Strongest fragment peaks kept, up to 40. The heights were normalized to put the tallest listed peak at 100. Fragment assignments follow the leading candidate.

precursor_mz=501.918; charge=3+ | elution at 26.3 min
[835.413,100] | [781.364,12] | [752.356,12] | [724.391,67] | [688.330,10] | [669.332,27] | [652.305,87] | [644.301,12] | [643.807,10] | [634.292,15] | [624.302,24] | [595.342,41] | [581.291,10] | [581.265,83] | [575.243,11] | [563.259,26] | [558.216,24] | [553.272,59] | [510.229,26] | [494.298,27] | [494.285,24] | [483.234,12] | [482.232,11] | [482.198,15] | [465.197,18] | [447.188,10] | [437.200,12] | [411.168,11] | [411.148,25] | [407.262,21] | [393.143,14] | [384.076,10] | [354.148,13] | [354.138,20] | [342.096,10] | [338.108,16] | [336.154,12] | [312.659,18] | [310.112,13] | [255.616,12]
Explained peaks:
y3 +FLK: 407.262
y4 +S: 494.298
y5 +T: 595.342
y6 +E: 724.391
b5: 510.229
b5^2: 255.616
b6 +A: 581.265
b7 +A: 652.305
y7-NH3: 835.413
y12-NH3^2: 643.807
b6-H2O: 563.259
b7-H2O: 634.292
a5: 482.232
a6: 553.272
HDG internal: 310.112
TSF internal: 336.154
THD internal: 354.138
ETSF internal: 465.197
Possible peptides:
#1 VTHDGAAQETSFLK (0.99)
Molecular formula: C65H102N18O23
Share of listed intensity explained: 66%
Bonds covered: 7 of 13
Observed mass: 1502.732 Da
Order not shown by the fragments: V1-G5, F12-K14

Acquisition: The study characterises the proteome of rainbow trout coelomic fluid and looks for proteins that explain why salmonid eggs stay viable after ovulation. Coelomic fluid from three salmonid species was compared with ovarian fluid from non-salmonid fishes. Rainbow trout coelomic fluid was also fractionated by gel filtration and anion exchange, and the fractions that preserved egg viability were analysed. Digestion was done with trypsin. Acquisition instrument: timsTOF Pro.